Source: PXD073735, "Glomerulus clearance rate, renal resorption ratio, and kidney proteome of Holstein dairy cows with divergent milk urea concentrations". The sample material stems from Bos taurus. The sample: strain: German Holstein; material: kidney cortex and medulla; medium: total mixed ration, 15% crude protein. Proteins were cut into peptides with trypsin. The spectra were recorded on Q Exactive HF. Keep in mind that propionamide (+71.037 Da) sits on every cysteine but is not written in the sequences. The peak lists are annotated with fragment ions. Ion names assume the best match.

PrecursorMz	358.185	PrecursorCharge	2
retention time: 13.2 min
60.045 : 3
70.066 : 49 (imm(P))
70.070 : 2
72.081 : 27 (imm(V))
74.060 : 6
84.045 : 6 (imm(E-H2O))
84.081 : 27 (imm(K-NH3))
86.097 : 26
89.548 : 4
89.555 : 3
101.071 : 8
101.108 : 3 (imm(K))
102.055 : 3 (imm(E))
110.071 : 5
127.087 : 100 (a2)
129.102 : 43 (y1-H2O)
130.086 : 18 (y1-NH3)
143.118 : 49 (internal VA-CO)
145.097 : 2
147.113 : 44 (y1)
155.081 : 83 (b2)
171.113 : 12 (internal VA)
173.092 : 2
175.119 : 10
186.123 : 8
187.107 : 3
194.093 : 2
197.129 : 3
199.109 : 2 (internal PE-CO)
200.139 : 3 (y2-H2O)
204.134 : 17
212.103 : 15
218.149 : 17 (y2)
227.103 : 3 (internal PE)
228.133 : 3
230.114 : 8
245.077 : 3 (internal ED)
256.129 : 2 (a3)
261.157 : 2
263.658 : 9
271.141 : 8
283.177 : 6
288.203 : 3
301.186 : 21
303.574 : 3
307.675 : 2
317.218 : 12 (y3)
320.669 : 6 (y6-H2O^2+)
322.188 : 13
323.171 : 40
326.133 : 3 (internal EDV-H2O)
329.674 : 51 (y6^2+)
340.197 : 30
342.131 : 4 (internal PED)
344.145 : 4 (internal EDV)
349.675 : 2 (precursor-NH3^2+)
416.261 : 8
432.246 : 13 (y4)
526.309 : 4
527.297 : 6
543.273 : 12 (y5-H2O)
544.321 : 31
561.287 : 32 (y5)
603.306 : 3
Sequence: GPEDVAK
Confidence: 0.99
Mods: none; Theoretical neutral mass: 714.3548 Da; Cleavages seen: 6 of 6; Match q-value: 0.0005; Source protein: Isoleucine--tRNA ligase, cytoplasmic (IARS1, A0AAA9TK25)